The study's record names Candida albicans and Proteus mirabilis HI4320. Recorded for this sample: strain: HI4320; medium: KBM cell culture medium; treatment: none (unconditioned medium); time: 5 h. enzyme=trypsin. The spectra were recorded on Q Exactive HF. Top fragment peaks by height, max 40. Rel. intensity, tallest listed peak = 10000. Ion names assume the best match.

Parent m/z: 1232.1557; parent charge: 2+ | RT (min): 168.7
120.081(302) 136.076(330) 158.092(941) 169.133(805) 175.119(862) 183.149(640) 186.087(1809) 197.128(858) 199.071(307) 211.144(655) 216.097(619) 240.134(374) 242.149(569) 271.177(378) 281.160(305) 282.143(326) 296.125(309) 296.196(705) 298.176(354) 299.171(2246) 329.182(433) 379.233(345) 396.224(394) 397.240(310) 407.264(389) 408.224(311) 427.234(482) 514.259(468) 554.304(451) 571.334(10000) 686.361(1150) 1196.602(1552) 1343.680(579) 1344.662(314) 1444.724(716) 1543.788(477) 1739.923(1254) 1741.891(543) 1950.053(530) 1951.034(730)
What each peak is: 120.08 [immonium F], 158.09 [a2], 169.13 [PV-CO internal], 175.12 [y1], 183.15 [PL-CO internal], 186.09 [b2], 197.13 [PV internal], 211.14 [PL internal], 216.10 [QS internal], 242.15 [IQ internal], 271.18 [a3], 281.16 [b3-H2O], 282.14 [b3-NH3], 296.20 [PVV internal], 298.18 [SPL internal], 299.17 [b3], 329.18 [IQS internal], 396.22 [PANI internal], 407.26 [PLPV internal], 427.23 [b4], 514.26 [b5], 554.30 [y4-NH3], 571.33 [y4], 686.36 [y5], 1196.60 [y10], 1343.68 [y11], 1444.72 [y12], 1543.79 [y13], 1739.92 [y15], 1950.05 [y17]
Proposed peptide: NAIQSPLPVVTFPANIDDPIWR - 99%
Formula: C114H175N29O32
Bond coverage: 12 of 21
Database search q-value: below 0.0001
From protein: Insulinase (Peptidase family M16) (PMI2840, B4EZ80)
Measured neutral mass: 2462.297 Da